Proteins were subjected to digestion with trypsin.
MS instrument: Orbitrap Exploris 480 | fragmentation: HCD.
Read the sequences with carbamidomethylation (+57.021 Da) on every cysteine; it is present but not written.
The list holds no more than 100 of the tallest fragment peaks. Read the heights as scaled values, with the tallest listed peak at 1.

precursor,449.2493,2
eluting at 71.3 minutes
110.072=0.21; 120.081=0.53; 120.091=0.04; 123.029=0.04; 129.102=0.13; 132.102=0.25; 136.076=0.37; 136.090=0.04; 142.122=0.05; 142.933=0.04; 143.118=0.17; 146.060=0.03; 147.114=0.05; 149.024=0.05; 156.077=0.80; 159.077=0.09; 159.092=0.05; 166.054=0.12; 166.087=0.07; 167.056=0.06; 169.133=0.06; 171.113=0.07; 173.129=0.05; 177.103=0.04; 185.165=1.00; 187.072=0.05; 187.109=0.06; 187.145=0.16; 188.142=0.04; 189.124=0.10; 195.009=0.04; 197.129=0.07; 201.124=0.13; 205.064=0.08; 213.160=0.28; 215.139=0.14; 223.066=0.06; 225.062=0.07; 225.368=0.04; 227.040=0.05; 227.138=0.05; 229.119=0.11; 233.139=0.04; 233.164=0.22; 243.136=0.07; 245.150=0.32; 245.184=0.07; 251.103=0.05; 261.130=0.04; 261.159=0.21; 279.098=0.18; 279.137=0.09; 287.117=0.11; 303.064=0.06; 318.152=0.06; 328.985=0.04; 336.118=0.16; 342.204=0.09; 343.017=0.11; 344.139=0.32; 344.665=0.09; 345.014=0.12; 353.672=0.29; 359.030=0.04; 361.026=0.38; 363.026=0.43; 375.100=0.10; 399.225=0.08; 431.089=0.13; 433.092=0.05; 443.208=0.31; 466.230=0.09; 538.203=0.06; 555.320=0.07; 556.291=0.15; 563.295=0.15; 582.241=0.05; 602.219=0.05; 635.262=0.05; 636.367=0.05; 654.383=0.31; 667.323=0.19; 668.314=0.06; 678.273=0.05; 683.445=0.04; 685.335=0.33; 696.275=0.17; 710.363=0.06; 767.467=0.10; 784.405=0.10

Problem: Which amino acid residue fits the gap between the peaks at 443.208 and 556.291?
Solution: The gap comes to 113.083. The residue that fits is leucine or isoleucine (L/I), residue mass 113.084.

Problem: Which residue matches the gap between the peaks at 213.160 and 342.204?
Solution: The residue matching the gap of 129.044 is glutamate (E), residue mass 129.043.

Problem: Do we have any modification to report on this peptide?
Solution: None.

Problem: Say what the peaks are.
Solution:
m/z 156.077: y1 +H
m/z 287.117: y2 +M
m/z 344.139: y3 +G
m/z 443.208: y4 +V
m/z 556.291: y5 +I
m/z 685.335: y6 +E
m/z 784.405: y7 +V
m/z 213.160: b2 +LV
m/z 342.204: b3 +E
m/z 667.323: y6-H2O
m/z 185.165: a2
m/z 399.225: internal EIVG
m/z 110.072: imm(H)

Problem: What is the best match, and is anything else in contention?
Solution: LVEIVGMH
Estimated probability: 0.99

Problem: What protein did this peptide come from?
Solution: Very long-chain specific acyl-CoA dehydrogenase, mitochondrial (acadvl, A0AB32TU96), residues 168 to 175.

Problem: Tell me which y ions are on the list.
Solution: y1, y2, y3, y4, y5, y6 and y7.

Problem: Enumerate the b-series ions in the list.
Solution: b2 and b3.

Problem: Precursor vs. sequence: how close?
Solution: Error +5.6 ppm vs. calculated m/z 449.2468.